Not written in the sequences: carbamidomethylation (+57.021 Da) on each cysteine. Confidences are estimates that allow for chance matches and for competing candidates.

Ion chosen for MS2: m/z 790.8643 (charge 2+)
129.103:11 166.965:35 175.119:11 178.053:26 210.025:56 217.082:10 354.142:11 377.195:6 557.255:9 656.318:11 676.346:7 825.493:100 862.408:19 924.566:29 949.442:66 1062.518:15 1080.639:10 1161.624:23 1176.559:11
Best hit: TDSTNLSADAVEMAR
Match confidence: 0.85
PTMs: none
Molecular formula: C62H105N19O27S
Calculated monoisotopic mass: 1579.7148 Da
Precursor error: -0.5 ppm
Cleavages seen: 8 of 14
Observed mass: 1579.714 Da
Labelled peaks: y1+ at 175.119, b2+ at 217.082, y3+ at 377.195, y6+ at 676.346, y8+ at 862.408, y9+ at 949.442, y10+ at 1062.518, y11+ at 1176.559

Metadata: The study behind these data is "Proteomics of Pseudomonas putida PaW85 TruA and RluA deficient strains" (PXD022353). Source organism: Pseudomonas putida KT2440. Recorded for this sample: strain: PaW85 (KT2440 isogenic); material: whole cells; genotype: wild type; medium: M9 glucose + casamino acids; time: mid-log phase. The proteins had been digested by trypsin. For these measurements the instrument was LTQ Orbitrap XL.